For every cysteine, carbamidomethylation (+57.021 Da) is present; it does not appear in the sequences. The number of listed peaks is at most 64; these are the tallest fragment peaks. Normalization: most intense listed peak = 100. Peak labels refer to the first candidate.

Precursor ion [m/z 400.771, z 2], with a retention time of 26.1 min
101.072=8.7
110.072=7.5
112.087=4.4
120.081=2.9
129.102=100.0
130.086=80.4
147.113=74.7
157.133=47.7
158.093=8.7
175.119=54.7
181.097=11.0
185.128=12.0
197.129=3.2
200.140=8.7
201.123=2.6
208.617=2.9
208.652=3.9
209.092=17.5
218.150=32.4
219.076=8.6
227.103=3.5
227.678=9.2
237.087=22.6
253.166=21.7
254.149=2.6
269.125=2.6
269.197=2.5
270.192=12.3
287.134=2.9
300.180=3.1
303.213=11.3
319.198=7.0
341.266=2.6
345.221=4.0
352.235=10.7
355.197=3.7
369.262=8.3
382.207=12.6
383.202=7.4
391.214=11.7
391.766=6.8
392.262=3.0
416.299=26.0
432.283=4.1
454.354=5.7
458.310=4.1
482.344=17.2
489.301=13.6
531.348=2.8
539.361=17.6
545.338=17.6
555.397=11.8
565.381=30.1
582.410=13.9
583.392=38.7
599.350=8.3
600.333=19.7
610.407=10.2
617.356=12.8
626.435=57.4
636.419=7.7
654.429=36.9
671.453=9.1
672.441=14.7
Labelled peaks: 147.113 [y1] | 218.150 [y2] | 319.198 [y3] | 432.283 [y4] | 531.348 [y5] | 270.192 [b2] | 369.262 [b3] | 482.344 [b4] | 583.392 [b5] | 654.429 [b6] | 129.102 [y1-H2O] | 130.086 [y1-NH3] | 200.140 [y2-H2O] | 201.123 [y2-NH3] | 253.166 [b2-NH3] | 352.235 [b3-NH3] | 565.381 [b5-H2O] | 636.419 [b6-H2O] | 341.266 [a3] | 555.397 [a5] | 626.435 [a6] | 391.766 [precursor-H2O++] | 392.262 [precursor-NH3++] | 112.087 [imm. R-NH3]
Call: IRVLTAK
Confidence: 0.99
Also possible: none found
Molecular formula: C36H69N11O9 | Explained intensity: 56% | Bond coverage: 5 of 6 | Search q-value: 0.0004 | Source protein: Lipoma-preferred partner (LPP, Q93052) | Precursor neutral mass: 799.527 Da | Order not shown by the fragments: I1-R2

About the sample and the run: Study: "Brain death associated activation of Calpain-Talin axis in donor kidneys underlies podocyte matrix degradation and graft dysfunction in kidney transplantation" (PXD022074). Biological source: Homo sapiens. Sample conditions: run type: fraction series; material: kidney cortex biopsy, pooled; fraction: gel slice 10. Protease for the digest: trypsin. Spectra from Q Exactive HF.